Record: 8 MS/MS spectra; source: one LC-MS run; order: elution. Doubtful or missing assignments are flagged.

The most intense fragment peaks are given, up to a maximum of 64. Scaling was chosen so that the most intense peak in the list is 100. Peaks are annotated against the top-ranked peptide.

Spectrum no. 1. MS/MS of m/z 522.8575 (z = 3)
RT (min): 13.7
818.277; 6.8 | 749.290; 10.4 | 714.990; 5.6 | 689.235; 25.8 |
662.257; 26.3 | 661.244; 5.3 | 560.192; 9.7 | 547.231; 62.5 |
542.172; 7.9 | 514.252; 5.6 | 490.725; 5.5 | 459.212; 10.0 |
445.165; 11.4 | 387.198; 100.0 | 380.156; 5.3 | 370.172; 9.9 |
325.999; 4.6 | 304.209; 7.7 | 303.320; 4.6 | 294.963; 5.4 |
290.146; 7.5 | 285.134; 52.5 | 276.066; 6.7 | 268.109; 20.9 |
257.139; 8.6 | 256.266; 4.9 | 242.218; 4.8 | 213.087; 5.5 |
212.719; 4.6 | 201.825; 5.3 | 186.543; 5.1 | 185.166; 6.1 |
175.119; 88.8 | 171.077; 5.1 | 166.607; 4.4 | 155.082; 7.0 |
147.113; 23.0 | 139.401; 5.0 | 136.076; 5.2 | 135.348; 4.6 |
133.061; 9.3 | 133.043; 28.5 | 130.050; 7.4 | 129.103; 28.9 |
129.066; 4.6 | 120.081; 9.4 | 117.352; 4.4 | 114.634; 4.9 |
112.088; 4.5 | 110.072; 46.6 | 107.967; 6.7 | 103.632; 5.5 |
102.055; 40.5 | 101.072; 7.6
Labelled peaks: 175.12: y1, 290.15: y2, 387.20: y3, 547.23: y4, 662.26: y5, 749.29: y6, 285.13: b2, 445.17: b3, 560.19: b4, 689.24: b5, 818.28: b6, 370.17: y3-NH3, 257.14: a2, 661.24: a5, 213.09: PD internal, 276.07: C[Carbamidomethyl]D internal, 102.06: immonium E, 110.07: immonium H, 112.09: immonium R-NH3, 120.08: immonium F, 133.04: immonium C(cam)
First choice: FHC[Carbamidomethyl]DEESDC[Carbamidomethyl]PDR, 99%

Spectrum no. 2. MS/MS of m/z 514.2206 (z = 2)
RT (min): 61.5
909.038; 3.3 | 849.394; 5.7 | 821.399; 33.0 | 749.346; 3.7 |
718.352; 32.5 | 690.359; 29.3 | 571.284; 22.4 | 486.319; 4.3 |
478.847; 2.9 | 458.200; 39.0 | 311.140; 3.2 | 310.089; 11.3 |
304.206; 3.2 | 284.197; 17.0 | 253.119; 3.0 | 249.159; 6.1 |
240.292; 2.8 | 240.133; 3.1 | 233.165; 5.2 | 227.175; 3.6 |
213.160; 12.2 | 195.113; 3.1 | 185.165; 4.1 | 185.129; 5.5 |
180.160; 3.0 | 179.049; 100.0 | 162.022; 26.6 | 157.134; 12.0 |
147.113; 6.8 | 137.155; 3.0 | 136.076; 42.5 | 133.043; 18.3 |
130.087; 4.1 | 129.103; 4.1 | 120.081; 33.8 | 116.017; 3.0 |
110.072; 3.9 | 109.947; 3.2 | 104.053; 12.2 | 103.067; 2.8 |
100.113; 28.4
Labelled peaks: 179.05: y1, 310.09: y2, 458.20: b4, 571.28: b5, 718.35: b6, 849.39: b7, 690.36: a6, 821.40: a7, 104.05: immonium M, 120.08: immonium F, 133.04: immonium C(cam)
First choice: RGEDLFMC[Carbamidomethyl], 95%

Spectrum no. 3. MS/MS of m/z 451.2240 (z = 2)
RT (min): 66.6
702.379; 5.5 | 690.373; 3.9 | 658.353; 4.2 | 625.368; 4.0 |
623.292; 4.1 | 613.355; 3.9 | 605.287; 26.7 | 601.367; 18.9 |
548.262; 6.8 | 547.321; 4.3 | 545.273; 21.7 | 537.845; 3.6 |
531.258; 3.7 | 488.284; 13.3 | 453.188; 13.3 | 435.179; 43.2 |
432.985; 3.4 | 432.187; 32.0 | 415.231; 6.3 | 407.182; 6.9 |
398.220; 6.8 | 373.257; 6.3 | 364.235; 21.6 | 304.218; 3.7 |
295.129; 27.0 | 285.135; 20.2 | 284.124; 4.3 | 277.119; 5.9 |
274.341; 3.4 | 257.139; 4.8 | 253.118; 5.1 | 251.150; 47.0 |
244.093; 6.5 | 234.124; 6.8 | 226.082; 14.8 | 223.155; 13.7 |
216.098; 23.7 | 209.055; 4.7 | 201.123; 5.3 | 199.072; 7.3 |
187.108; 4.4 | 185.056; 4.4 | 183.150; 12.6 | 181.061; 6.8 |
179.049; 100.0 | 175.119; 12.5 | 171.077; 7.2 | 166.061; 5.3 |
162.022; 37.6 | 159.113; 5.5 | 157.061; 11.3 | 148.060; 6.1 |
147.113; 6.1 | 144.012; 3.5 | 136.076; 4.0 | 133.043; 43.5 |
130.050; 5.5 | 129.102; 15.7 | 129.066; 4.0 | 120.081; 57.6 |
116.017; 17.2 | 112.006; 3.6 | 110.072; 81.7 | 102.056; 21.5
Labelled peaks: 148.06: y1, 295.13: y2, 432.19: y3, 545.27: y4, 658.35: y5, 244.09: b2, 130.05: y1-H2O, 277.12: y2-H2O, 226.08: b2-H2O, 216.10: a2, 364.24: LLH internal, 398.22: LHF internal, 102.06: immonium E, 110.07: immonium H, 120.08: immonium F
First choice: NELLHFE, 98%

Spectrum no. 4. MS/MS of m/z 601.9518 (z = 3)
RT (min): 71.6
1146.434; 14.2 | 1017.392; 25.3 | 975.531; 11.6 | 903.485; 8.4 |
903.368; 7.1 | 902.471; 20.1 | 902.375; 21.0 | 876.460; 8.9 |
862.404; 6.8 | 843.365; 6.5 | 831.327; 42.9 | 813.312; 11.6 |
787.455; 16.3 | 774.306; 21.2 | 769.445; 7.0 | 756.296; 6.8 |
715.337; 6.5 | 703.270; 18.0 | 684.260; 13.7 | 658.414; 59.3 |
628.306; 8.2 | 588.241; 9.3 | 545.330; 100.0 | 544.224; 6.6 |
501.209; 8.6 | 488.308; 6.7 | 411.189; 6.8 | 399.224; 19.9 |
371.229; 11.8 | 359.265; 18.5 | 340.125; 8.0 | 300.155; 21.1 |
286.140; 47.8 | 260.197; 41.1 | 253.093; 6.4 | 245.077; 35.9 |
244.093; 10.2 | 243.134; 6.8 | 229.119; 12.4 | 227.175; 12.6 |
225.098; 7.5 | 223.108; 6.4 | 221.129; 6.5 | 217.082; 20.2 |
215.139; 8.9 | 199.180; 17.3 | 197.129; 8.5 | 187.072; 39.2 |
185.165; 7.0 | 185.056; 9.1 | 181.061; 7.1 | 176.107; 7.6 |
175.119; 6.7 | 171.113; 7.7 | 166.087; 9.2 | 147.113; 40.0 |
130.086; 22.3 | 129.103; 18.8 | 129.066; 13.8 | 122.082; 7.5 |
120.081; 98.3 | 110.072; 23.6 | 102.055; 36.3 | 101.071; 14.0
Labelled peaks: 147.11: y1, 260.20: y2, 359.27: y3, 488.31: y4, 545.33: y5, 658.41: y6, 787.46: y7, 501.21: b4, 588.24: b5, 703.27: b6, 774.31: b7, 831.33: b8, 1017.39: b10, 1146.43: b11, 129.10: y1-H2O, 130.09: y1-NH3, 769.45: y7-H2O, 756.30: b7-H2O, 813.31: b8-H2O, 221.13: a2, 101.07: AG-CO internal, 129.07: AG internal, 171.11: LG internal, 187.07: DA internal, 215.14: EL-CO internal, 217.08: TD internal, 225.10: HS internal, 229.12: EV internal, 243.13: EL internal, 244.09: DAG internal, 245.08: DE internal, 253.09: DH internal, 286.14: GEV internal, 300.16: ELG internal, 340.13: DHS internal, 399.22: LGEV internal, 102.06: immonium E, 110.07: immonium H, 120.08: immonium F
First choice: FTDHSDAGADELGEVIK, 99%

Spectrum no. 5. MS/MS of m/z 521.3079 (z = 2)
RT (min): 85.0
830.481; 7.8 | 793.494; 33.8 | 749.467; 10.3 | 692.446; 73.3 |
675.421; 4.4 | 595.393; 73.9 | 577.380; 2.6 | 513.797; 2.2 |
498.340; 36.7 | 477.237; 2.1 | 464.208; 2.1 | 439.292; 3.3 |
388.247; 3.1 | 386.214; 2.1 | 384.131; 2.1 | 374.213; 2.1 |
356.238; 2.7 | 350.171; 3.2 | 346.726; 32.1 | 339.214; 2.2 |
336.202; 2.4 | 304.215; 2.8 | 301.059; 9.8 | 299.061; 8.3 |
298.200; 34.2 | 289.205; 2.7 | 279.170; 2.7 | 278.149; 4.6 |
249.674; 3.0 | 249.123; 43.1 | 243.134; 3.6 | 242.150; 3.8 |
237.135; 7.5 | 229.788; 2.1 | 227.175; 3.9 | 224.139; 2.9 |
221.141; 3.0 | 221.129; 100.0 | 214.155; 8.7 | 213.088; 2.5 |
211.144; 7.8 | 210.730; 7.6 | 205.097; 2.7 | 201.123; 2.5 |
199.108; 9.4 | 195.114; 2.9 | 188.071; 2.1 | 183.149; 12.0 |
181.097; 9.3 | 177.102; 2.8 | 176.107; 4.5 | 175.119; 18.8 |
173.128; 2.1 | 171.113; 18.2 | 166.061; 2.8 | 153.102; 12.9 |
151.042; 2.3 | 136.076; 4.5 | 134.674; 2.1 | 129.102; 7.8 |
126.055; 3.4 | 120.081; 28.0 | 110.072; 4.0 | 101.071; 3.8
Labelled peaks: 175.12: y1, 498.34: y4, 249.67: y4++, 595.39: y5, 298.20: y5++, 692.45: y6, 346.73: y6++, 793.49: y7, 249.12: b2, 350.17: b3, 675.42: y6-NH3, 388.25: y7-H2O++, 221.13: a2, 171.11: TP-CO internal, 181.10: TP-H2O internal, 183.15: PL-CO internal, 195.11: PP internal, 199.11: TP internal, 211.14: PL internal, 227.18: LL internal, 120.08: immonium F
First choice: TFTPPPLLR, 98%

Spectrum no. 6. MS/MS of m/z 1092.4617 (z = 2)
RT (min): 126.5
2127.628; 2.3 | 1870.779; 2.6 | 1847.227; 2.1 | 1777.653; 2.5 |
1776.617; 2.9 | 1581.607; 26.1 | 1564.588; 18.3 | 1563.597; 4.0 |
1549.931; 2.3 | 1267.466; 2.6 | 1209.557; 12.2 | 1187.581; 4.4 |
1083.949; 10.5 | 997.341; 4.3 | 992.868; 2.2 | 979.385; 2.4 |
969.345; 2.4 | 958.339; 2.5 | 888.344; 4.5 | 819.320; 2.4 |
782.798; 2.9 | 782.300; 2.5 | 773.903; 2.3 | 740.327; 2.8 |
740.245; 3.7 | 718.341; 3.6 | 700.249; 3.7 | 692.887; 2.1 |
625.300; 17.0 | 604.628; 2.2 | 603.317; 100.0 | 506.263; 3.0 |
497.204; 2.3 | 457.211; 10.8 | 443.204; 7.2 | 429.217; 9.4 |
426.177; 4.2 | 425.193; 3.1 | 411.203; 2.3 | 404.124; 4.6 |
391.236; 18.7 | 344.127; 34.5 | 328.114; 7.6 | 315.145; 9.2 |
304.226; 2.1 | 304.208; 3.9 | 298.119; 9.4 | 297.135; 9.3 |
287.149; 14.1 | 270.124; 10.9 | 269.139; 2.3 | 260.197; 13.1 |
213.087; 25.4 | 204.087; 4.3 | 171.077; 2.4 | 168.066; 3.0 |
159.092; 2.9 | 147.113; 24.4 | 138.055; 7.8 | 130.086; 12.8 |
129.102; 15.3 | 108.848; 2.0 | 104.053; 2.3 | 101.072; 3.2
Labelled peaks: 147.11: y1, 260.20: y2, 391.24: y3, 506.26: y4, 603.32: y5, 718.34: y6, 1187.58: y10, 315.15: b2, 443.20: b3, 740.25: b5, 997.34: b7, 1581.61: b12, 129.10: y1-H2O, 130.09: y1-NH3, 297.14: b2-H2O, 298.12: b2-NH3, 425.19: b3-H2O, 426.18: b3-NH3, 1563.60: b12-H2O, 1564.59: b12-NH3, 101.07: a1, 287.15: a2, 969.35: a7, 1083.95: parent-NH3++, 213.09: DP internal, 328.11: DPD internal, 344.13: PDM internal, 457.21: PDMI internal, 104.05: immonium M, 159.09: immonium W
First choice: QWQC[Carbamidomethyl]DQEPC[Carbamidomethyl]LVDPDMIK, carrying a sodium ion in place of a proton (+21.982 Da) at an undetermined site, 90%

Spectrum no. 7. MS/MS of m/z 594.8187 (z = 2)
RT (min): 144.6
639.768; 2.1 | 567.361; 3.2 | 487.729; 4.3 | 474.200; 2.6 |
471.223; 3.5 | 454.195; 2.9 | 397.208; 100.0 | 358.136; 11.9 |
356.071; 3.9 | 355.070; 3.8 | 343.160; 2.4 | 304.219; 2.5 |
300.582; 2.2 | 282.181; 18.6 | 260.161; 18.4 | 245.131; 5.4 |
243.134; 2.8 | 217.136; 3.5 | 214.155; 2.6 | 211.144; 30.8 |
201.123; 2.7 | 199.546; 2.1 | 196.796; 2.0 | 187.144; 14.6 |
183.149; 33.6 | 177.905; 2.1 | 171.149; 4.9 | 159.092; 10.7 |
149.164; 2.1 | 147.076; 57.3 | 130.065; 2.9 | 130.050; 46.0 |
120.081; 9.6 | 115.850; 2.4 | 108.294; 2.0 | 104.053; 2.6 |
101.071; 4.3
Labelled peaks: 147.08: y1, 260.16: y2, 243.13: b2, 474.20: b4, 130.05: y1-NH3, 101.07: immonium Q
First choice: ELAC[Carbamidomethyl]EVKVLQ, 35%; alternatively something else, 65%

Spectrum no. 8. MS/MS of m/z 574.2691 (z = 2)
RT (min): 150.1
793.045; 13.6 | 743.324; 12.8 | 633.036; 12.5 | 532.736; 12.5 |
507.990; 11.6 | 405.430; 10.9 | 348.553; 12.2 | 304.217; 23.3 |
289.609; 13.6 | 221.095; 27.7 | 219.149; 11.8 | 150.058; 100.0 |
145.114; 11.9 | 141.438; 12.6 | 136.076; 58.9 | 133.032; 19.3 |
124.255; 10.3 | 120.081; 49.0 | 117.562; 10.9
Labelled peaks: 150.06: y1, 221.10: y2, 743.32: b6
First choice: ENLEQEIAAM, 80%; alternatively something else, 20%

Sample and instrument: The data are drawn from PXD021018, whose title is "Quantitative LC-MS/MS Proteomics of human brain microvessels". Species: Homo sapiens. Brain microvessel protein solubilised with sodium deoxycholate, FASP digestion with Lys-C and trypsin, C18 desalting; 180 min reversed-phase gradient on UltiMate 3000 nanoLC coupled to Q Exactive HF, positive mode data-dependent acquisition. Sample conditions: material: brain microvessels; extract: tryptic peptides (FASP). Proteins were subjected to digestion with trypsin. Mass spectrometer Q Exactive HF, fragmentation HCD.